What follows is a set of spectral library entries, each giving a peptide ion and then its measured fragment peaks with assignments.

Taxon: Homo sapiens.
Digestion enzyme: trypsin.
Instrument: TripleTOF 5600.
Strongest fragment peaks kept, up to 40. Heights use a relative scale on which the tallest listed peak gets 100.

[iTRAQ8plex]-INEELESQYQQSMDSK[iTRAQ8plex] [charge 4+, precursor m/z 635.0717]
[102.056,23] (Imm-E)
[130.060,11]
[131.071,10]
[133.086,100]
[136.076,48] (Imm-Y)
[141.094,16]
[143.102,23]
[145.106,19]
[147.109,19]
[159.095,40]
[175.120,16]
[177.113,18]
[199.074,13]
[201.184,57]
[203.182,20]
[216.098,22]
[219.192,37]
[241.085,13]
[244.093,15]
[292.129,23]
[305.210,26] (whole tag)
[327.135,14]
[418.297,52] (b1)
[451.316,57] (y1)
[452.281,29]
[524.242,12]
[532.341,34] (b2)
[538.347,44] (y2)
[566.325,38]
[580.360,15]
[637.398,15]
[653.374,29] (y3)
[661.376,34] (b3)
[665.392,60]
[765.441,16]
[790.418,60] (b4)
[794.377,23]
[871.458,14] (y5)
[903.520,15] (b5)
[996.462,11]
Confidence in the match: very strong, 99%

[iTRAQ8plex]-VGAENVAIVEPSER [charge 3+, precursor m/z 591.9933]
[145.103,9]
[147.068,8]
[157.136,7]
[158.086,17]
[166.101,16]
[175.116,11] (y1)
[185.165,7]
[201.186,9]
[221.087,18]
[267.000,48]
[281.049,24]
[305.209,9] (whole tag)
[319.173,10]
[355.073,64]
[398.205,7]
[400.987,7]
[404.278,31] (b1)
[406.244,6]
[451.312,15]
[461.306,13] (b2)
[462.302,8]
[471.228,9] (y4-NH3)
[488.248,56] (y4)
[532.331,16] (b3)
[617.265,10]
[617.318,8]
[618.291,13]
[661.380,29] (b4)
[716.343,19]
[717.348,20]
[718.336,7]
[775.422,100] (b5)
[829.431,22] (y7)
[874.502,15] (b6)
[874.510,8]
[875.487,11]
[900.487,6] (y8)
[901.472,22]
[945.536,17] (b7)
[1183.647,7]
Confidence in the match: very strong, 99%